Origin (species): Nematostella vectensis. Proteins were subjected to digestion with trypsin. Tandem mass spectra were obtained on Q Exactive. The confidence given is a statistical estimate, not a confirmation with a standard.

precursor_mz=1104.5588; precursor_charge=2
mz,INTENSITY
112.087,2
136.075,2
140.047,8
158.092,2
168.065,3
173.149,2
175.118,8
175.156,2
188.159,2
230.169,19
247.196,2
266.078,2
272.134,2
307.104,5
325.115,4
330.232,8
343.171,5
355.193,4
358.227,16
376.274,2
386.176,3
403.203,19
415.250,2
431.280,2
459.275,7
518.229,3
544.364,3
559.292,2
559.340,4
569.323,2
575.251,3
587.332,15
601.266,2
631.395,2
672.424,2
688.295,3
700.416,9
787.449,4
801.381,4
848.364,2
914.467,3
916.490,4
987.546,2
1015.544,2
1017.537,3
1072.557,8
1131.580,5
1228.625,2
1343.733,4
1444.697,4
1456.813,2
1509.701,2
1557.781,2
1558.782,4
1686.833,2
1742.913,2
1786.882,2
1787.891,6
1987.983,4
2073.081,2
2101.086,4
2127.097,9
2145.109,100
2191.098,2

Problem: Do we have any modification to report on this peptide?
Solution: Yes, as follows: a TMT 6/10/11-plex tag on the N-terminus and oxidation on M13.

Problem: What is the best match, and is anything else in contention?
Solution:
1) (tmt)-QTQISETNVILSM(ox)DNNR (99%)

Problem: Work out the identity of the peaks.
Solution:
112.087 → imm. R-NH3
158.092 → y1-NH3
175.118 → y1
230.169 → intact tag
272.134 → y2-NH3
330.232 → a1
358.227 → b1
386.176 → y3-NH3
403.203 → y3
431.280 → a2
459.275 → b2
518.229 → y4
559.340 → a3
569.323 → b3-H2O
587.332 → b3
601.266 → y5-CH4SO
672.424 → a4
688.295 → y6-CH4SO
700.416 → b4
787.449 → b5
801.381 → y7-CH4SO
914.467 → y8-CH4SO
916.490 → b6
1017.537 → b7
1072.557 → precursor-CH4SO^2
1131.580 → b8
1228.625 → y11-CH4SO
1343.733 → b10
1444.697 → y13-CH4SO
1456.813 → b11
1557.781 → y14-CH4SO
1786.882 → y16-CH4SO
1787.891 → b14-H2O

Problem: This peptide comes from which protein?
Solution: Keratin, type II cytoskeletal 1 (KRT1, P04264, Homo sapiens), residues 327 to 343.